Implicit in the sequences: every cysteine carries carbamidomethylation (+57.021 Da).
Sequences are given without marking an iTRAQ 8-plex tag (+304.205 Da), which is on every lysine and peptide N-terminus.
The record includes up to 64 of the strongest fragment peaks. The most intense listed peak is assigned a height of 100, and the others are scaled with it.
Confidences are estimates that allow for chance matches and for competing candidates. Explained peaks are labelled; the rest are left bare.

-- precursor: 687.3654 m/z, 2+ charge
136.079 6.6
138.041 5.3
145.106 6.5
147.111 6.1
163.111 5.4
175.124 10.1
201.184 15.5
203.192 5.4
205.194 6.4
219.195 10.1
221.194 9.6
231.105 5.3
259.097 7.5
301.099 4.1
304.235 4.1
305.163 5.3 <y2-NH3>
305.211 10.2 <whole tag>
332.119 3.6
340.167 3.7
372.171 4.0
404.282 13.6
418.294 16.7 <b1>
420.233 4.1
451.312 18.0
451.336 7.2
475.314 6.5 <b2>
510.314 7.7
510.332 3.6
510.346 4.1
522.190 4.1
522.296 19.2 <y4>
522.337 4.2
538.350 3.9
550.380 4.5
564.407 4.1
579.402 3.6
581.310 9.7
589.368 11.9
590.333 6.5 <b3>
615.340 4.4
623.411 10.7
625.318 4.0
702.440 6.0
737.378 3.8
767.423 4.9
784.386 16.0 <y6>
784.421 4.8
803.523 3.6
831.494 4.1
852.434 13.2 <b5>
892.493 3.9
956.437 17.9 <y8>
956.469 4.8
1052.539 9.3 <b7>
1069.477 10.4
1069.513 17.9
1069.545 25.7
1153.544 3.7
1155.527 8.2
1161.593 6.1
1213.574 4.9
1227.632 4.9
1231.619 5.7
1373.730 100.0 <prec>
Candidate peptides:
- LGDFN[Deamidated]SLFR (almost certain, 99%)
Modifications: deamidation on N5; Calculated mass: 1372.7294 Da; Precursor mass error: -9.5 ppm; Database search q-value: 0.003; Precursor neutral mass: 1372.716 Da

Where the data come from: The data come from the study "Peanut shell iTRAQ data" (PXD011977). Source organism: Arachis hypogaea. The sample: run type: fraction series; material: shell; extract: high-pH reversed-phase peptide fraction; itraq channels: mixed treatment conditions. The digesting enzyme was trypsin. Recorded on TripleTOF 5600.